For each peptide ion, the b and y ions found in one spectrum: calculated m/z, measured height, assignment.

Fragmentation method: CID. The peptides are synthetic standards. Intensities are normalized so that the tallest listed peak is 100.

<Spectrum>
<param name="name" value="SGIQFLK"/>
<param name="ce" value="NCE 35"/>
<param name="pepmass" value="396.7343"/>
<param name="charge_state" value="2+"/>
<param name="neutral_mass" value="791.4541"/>
<x>145.061 147.113 258.145 260.197 268.166 324.708 353.218 386.203 407.265 533.272 535.324 646.356 648.408 705.429</x>
<i>11 23 24 11 1 34 4 9 27 9 100 35 40 13</i>
<ion>"b2" "y1" "b3" "y2" "y4^2" "y5^2" "y6^2" "b4" "y3" "b5" "y4" "b6" "y5" "y6"</ion>
</Spectrum>

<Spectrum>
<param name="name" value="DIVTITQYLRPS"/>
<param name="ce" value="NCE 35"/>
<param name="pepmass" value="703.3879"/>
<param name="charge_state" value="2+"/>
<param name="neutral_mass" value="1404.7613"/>
<x>203.103 229.118 328.187 359.204 382.208 429.234 432.732 472.288 489.274 539.798 542.318 589.332 602.340 635.351 643.366 650.867 763.410 771.425 864.457 934.488 977.541 1047.572 1078.589 1177.658 1203.673</x>
<i>11 1 2 23 1 1 1 6 1 1 3 2 54 4 2 2 3 2 9 5 2 23 3 1 100</i>
<ion>"y2" "b2" "b3" "y3" "y6^2" "b4" "y7^2" "y4" "y8^2" "y9^2" "b5" "y10^2" "b10^2" "y5" "b6" "b11^2" "y6" "b7" "y7" "b8" "y8" "b9" "y9" "y10" "b10"</ion>
</Spectrum>

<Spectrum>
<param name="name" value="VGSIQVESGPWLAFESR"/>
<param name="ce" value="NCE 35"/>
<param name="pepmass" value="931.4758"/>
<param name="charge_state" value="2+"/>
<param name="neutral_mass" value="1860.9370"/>
<x>262.151 357.213 391.194 485.272 503.261 538.262 575.288 584.340 609.299 639.809 689.344 713.383 722.383 753.373 800.415 809.915 853.431 857.436 881.942 908.462 954.489 1005.515 1062.537 1140.568 1149.569 1253.652 1278.611 1324.690 1377.680 1471.758 1505.738 1600.801 1618.822 1687.833 1705.854</x>
<i>2 5 12 10 1 38 1 15 56 1 1 16 17 10 10 4 2 15 1 3 1 63 85 6 82 21 100 20 53 10 20 7 1 2 1</i>
<ion>"y2" "b4" "y3" "b5" "y8^2" "y4" "y10^2" "b6" "y5" "y11^2" "y12^2" "b7" "y6" "y13^2" "b8" "y14^2" "y15^2" "b9" "y16^2" "y7" "b10" "y8" "y9" "b11" "y10" "b12" "y11" "b13" "y12" "b14" "y13" "b15" "y14" "b16" "y15"</ion>
</Spectrum>

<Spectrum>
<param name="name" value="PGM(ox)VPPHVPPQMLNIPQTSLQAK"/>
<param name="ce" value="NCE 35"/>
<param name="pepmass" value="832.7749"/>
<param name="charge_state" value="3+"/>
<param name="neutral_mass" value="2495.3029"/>
<x>273.666 302.117 324.190 346.208 366.679 388.219 401.185 416.213 436.745 459.293 464.739 493.287 498.238 513.266 546.325 550.309 577.295 595.291 642.815 647.372 672.371 699.357 732.350 736.401 756.379 775.431 784.927 812.921 861.447 872.484 882.987 925.476 928.471 951.517 976.000 985.568 1000.043 1019.516 1025.524 1048.570 1076.058 1098.104 1099.611 1140.087 1153.582 1171.622 1175.606 1212.695 1284.623 1343.735 1397.707 1471.794 1511.750 1568.846 1624.834 1665.899 1764.968</x>
<i>1 2 1 1 1 1 4 1 9 1 1 2 1 1 4 1 3 1 8 5 2 13 4 3 22 5 4 96 2 100 6 3 1 1 3 9 2 2 2 16 2 2 14 3 2 2 4 5 2 1 1 1 1 1 3 1 1</i>
<ion>"y5^2" "b3" "y6^2" "y3" "b7^2" "y7^2" "b4" "b8^2" "y8^2" "y4" "b9^2" "y9^2" "b5" "b10^2" "y5" "y10^2" "b11^2" "b6" "b12^2" "y6" "y12^2" "b13^2" "b7" "y13^2" "b14^2" "y7" "y14^2" "b15^2" "b16^2" "y8" "y16^2" "b17^2" "b9" "y17^2" "b18^2" "y9" "y18^2" "b19^2" "b10" "y19^2" "b20^2" "y20^2" "y10" "b21^2" "b11" "y21^2" "b22^2" "y11" "b12" "y12" "b13" "y13" "b14" "y14" "b15" "y15" "y16"</ion>
</Spectrum>